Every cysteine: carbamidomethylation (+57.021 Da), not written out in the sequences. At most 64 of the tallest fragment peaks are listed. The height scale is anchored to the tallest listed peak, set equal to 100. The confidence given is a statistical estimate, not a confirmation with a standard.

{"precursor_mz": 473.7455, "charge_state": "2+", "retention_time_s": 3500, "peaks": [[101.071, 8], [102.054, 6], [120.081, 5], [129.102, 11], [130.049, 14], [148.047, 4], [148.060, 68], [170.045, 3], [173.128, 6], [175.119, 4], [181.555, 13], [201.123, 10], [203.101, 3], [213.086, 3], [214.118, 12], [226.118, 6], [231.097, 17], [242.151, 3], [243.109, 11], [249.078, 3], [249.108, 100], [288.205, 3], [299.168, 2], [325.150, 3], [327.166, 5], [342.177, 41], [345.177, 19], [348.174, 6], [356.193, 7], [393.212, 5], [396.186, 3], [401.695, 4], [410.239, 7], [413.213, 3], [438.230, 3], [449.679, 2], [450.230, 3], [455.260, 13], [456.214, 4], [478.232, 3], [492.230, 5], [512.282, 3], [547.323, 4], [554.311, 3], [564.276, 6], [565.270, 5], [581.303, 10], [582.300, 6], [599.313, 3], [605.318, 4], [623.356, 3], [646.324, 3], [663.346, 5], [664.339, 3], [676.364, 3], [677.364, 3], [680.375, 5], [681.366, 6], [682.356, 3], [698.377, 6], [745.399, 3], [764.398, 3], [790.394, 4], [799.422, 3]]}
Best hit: VNQIGSVTE
Chance of being right: 0.99
Monoisotopic mass: 945.4767 Da
Mass error: -0.3 ppm
Bond coverage: 7 of 8
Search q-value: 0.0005
Peptide ends: one end was not made by the enzyme
Marked peaks: {"148.060": "y1", "249.108": "y2", "348.174": "y3", "492.230": "y5", "605.318": "y6", "214.118": "b2", "342.177": "b3", "455.260": "b4", "512.282": "b5", "599.313": "b6", "698.377": "b7", "799.422": "b8", "130.049": "y1-H2O", "231.097": "y2-H2O", "325.150": "b3-NH3", "438.230": "b4-NH3", "581.303": "b6-H2O", "680.375": "b7-H2O", "173.128": "int. VT-CO", "201.123": "int. VT", "242.151": "int. QI", "243.109": "int. NQ", "299.168": "int. QIG", "345.177": "int. GSVT", "356.193": "int. NQI", "413.213": "int. NQIG", "101.071": "imm Q", "102.054": "imm E"}

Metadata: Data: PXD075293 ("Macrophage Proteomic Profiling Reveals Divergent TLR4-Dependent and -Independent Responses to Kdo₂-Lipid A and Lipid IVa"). The sample originates from Mus musculus. Immortalized mouse bone-marrow-derived macrophages were stimulated with hexa-acylated Kdo2-lipid A or tetra-acylated lipid IVa extracellularly, by transfection, or by Pam3CSK4 priming followed by transfection (non-canonical inflammasome stimulation), and profiled by label-free proteomics. These runs are a pilot comparing acyloxyacyl hydrolase (AOAH) knockout and wild-type macrophages under double stimulation with Kdo2-lipid A. Sample conditions: strain: immortalized bone-marrow-derived macrophages (iBMDM); material: cells; genotype: AOAH knockout; treatment: Pam3CSK4 priming then transfected Kdo2-lipid A (double stimulation); time: 6 h priming then 24 h transfection. The digesting enzyme was trypsin. Run on LTQ Orbitrap Elite, fragmented with HCD.